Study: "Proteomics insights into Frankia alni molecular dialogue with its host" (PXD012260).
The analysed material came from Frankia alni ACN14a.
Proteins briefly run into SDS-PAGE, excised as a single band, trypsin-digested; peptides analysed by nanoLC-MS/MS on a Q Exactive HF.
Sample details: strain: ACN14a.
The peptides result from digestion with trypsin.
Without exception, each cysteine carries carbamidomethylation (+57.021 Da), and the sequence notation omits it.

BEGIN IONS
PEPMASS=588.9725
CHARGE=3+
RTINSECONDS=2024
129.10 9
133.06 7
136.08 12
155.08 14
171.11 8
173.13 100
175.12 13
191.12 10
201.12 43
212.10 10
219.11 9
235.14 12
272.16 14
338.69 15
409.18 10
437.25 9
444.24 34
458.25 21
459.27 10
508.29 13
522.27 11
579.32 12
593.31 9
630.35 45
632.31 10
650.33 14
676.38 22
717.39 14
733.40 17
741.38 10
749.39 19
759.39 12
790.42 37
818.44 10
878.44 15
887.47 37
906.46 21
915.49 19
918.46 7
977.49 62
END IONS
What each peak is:
m/z 136.08: imm(Y)
m/z 155.08: internal-PG
m/z 171.11: internal-AV
m/z 175.12: y1
m/z 212.10: internal-PGG
m/z 338.69: y6^2
m/z 409.18: b4
m/z 437.25: y3
m/z 444.24: y9^2
m/z 508.29: y4
m/z 522.27: b5
m/z 579.32: y5
m/z 593.31: b6
m/z 632.31: b7-H2O
m/z 650.33: b7
m/z 676.38: y6
m/z 733.40: y7
m/z 749.39: b8
m/z 790.42: y8
m/z 818.44: y17^2
m/z 878.44: b9
m/z 887.47: y9
Assignment: EAAHLAGVEPGGPAAVYR 0.99
PTMs: none; Elemental formula: C78H121N23O24; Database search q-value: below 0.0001; Observed mass: 1763.896 Da; Order not shown by the fragments: A2-H4, V16-Y17
Likely also present: TVAFEPTGEVK/2 at m/z 589.31, with b2 201.12, b3 272.16, y6 630.35, y7 759.39, y8 906.46, y9 977.49